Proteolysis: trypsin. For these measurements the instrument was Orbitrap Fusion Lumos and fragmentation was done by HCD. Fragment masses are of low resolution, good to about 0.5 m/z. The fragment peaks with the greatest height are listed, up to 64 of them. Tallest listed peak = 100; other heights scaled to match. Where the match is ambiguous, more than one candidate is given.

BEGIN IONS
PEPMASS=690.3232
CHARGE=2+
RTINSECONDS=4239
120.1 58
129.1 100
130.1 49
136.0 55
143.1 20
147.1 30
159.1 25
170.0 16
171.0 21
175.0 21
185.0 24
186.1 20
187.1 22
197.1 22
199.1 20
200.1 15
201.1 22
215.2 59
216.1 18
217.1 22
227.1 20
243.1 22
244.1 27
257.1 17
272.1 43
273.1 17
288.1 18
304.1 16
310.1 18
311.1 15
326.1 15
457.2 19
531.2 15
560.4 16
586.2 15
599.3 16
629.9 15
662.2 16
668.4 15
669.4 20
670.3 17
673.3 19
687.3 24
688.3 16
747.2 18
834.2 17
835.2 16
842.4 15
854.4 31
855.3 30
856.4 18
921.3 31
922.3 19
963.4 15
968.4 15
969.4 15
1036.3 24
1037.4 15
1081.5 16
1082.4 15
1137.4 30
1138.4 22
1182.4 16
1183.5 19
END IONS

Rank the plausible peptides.
* ELTDSFTEFYK	0.99

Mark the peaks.
120.1 imm(F), 129.1 y1-H2O, 136.0 imm(Y), 147.1 y1, 215.2 a2, 243.1 b2, 310.1 y2, 326.1 b3-H2O, 457.2 y3, 586.2 y4, 687.3 y5, 834.2 y6, 921.3 y7, 922.3 y7 13C, 1036.3 y8, 1037.4 y8 13C, 1137.4 y9, 1138.4 y9 13C

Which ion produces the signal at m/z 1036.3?
The peak at m/z 1036.3 comes from y8, that is, the last 8 residues (DSFTEFYK), charge 1+.

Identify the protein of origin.
TANK-binding kinase 1 coiled-coil domain-containing protein (A0A913XNQ8), residues 270 to 280.

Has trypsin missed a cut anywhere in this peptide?
Count: 0.